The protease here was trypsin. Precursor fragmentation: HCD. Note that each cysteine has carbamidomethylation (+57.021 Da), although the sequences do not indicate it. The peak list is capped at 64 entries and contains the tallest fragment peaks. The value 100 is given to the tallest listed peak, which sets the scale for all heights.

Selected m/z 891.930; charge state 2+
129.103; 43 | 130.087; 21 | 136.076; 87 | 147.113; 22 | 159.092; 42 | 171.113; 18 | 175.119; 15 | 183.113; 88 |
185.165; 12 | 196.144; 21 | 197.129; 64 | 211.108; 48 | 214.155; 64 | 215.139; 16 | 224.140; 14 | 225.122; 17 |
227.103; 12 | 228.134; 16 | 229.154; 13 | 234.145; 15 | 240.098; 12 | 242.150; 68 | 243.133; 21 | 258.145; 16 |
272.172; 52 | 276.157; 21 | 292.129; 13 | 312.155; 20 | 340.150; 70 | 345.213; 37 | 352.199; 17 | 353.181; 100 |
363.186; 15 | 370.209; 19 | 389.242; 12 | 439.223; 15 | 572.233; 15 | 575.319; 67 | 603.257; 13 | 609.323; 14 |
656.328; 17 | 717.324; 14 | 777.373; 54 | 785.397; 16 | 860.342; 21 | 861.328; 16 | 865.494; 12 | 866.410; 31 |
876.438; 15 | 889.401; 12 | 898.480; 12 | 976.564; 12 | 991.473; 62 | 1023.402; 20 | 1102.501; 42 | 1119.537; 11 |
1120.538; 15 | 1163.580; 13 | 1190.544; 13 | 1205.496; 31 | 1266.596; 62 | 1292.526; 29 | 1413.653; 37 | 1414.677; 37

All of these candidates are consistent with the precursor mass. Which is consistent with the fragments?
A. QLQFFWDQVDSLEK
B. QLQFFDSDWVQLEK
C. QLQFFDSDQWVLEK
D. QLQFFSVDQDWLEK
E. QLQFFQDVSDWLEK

The answer is E.

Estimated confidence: 0.90
Ion assignments: 147.113 -> y1 +K; 276.157 -> y2 +E; 389.242 -> y3 +L; 575.319 -> y4 +W; 777.373 -> y6 +SD; 876.438 -> y7 +V; 991.473 -> y8 +D; 1119.537 -> y9 +Q; 1266.596 -> y10 +F; 1413.653 -> y11 +F; 242.150 -> b2 +QL; 370.209 -> b3 +Q; 129.103 -> y1-H2O; 130.087 -> y1-NH3; 258.145 -> y2-H2O; 1102.501 -> y9-NH3; 224.140 -> b2-H2O; 225.122 -> b2-NH3; 352.199 -> b3-H2O; 353.181 -> b3-NH3; 1190.544 -> b10-H2O; 214.155 -> a2; 215.139 -> LE-CO internal; 243.133 -> LE internal; 159.092 -> immonium W; 1120.538 -> y9 M+1